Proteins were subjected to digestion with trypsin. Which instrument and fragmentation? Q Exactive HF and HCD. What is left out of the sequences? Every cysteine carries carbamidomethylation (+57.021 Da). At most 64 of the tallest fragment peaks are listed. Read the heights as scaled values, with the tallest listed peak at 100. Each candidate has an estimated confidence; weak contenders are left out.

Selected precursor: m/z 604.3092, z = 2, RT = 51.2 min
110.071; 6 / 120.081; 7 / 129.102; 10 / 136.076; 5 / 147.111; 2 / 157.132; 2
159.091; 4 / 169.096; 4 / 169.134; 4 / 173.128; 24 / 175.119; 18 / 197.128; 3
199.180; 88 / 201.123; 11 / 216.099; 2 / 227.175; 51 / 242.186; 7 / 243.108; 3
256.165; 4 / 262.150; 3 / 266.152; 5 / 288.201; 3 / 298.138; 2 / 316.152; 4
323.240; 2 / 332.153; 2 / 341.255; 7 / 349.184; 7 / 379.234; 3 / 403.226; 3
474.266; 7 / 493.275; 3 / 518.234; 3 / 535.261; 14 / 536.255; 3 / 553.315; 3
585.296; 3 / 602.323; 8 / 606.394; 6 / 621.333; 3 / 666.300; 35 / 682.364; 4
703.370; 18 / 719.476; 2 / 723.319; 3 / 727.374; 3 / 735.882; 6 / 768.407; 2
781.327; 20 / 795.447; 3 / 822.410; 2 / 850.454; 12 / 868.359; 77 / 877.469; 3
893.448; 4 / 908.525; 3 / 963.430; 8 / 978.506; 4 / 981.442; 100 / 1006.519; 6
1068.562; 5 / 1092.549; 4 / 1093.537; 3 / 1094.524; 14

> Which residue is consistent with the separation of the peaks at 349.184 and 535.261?
The gap is 186.077, which matches tryptophan (W), residue mass 186.079.

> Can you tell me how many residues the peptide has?
10 residues long.

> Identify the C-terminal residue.
Arginine [R].

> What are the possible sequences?
LLLSDMWSSR
How sure: secure

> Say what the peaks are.
159.091 → imm. W
173.128 → LS-28 internal
175.119 → y1
199.180 → a2
201.123 → LS internal
227.175 → b2
262.150 → y2
298.138 → LSD-18 internal
316.152 → LSD internal
332.153 → y3-17
349.184 → y3
518.234 → y4-17
535.261 → y4
666.300 → y5
781.327 → y6
868.359 → y7
963.430 → y8-18
981.442 → y8
1094.524 → y9

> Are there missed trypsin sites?
None.

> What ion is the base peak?
m/z 981.442 is assigned as y8, that is, the last 8 residues (LSDMWSSR), charge 1+.